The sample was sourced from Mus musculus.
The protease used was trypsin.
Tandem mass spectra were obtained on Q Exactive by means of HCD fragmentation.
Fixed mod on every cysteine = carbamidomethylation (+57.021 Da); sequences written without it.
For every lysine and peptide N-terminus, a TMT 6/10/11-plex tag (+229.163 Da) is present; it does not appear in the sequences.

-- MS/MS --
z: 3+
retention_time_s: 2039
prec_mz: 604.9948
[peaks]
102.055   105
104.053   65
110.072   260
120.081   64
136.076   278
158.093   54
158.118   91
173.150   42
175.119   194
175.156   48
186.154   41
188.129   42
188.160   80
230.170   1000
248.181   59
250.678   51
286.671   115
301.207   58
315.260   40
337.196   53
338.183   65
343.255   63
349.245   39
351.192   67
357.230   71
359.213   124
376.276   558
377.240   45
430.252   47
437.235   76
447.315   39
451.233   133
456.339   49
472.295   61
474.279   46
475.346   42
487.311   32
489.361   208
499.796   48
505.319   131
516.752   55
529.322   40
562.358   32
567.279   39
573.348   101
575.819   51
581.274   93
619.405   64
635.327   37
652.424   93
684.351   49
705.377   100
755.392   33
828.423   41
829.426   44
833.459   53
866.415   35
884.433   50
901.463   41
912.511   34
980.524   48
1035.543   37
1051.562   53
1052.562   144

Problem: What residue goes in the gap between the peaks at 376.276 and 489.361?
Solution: The interval measures 113.085 and matches leucine or isoleucine (L/I), residue mass 113.084.

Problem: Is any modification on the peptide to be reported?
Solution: No, there is none to report.

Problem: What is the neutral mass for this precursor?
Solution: 1811.963 Da, found by subtracting 1.00728 from the m/z and multiplying the difference by 3.

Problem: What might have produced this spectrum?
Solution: ARDEAEMEYLK (0.90)

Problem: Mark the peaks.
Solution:
376.276: y1
489.361: y2
652.424: y3
912.511: y5
301.207: b1
286.671: b3^2
351.192: b4^2
901.463: b6
451.233: b6^2
516.752: b7^2
581.274: b8^2
684.351: b4-NH3
755.392: b5-NH3
884.433: b6-NH3
102.055: imm. E
104.053: imm. M
136.076: imm. Y
230.170: intact tag

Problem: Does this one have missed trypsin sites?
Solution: 1 left uncut: after R2.

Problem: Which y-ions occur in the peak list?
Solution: y1, y2, y3 and y5.

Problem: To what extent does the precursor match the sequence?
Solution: The m/z should be 604.9904 in theory, so the error is +7.3 ppm.

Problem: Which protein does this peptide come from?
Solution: Merlin (Nf2, P46662), residues 199 to 209.